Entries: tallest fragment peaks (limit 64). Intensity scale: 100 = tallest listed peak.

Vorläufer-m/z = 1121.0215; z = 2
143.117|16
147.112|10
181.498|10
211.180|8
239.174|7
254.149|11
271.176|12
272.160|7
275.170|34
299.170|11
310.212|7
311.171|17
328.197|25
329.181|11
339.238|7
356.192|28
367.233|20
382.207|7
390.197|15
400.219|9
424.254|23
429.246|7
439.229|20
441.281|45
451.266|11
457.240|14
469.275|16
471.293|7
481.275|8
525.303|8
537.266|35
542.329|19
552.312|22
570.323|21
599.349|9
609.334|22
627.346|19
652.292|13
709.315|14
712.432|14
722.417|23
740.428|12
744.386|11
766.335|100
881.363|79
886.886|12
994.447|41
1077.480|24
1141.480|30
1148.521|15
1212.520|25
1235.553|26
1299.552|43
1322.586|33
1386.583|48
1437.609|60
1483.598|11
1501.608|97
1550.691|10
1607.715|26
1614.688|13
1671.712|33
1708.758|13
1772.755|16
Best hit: GLAGGLTGLN(+0.98)SSAM(+15.99)IDGGDFDGAK
Confidence: 0.99
Modified residues: deamidation on N10 and oxidation on M14
Molecular formula: C93H149N25O37S
Calculated mass: 2240.0267 Da
Explained intensity: 87%
Cleavages seen: 19 of 23
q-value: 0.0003
Annotation: 147.11 y1, 275.17 y3, 390.20 y4, 537.27 y5, 652.29 y6, 709.32 y7, 766.34 y8, 881.36 y9, 994.45 y10, 1141.48 y11, 1212.52 y12, 1299.55 y13, 1386.58 y14, 1501.61 y15, 1614.69 y16, 1671.71 y17, 1772.76 y18, 886.89 y18^2, 299.17 b4, 356.19 b5, 469.28 b6, 570.32 b7, 627.35 b8, 740.43 b9, 1077.48 y11-64, 1148.52 y12-64, 1235.55 y13-64, 1322.59 y14-64, 1437.61 y15-64, 1483.60 y15-18, 1550.69 y16-64, 1607.72 y17-64, 1708.76 y18-64, 451.27 b6-18, 552.31 b7-18, 609.33 b8-18, 722.42 b9-18, 143.12 a2, 271.18 a4, 328.20 a5, 441.28 a6, 542.33 a7, 599.35 a8, 712.43 a9, 254.15 internal GLT-18, 272.16 internal GLT, 329.18 internal GGLT

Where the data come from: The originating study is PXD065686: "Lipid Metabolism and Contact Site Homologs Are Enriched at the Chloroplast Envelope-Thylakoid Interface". Origin (species): Lathyrus oleraceus. Sample details: material: chloroplast membrane fraction; extract: sucrose gradient membrane fraction, in-gel tryptic digest. Enzymatic digestion was performed using trypsin. Acquisition was done on Orbitrap Eclipse.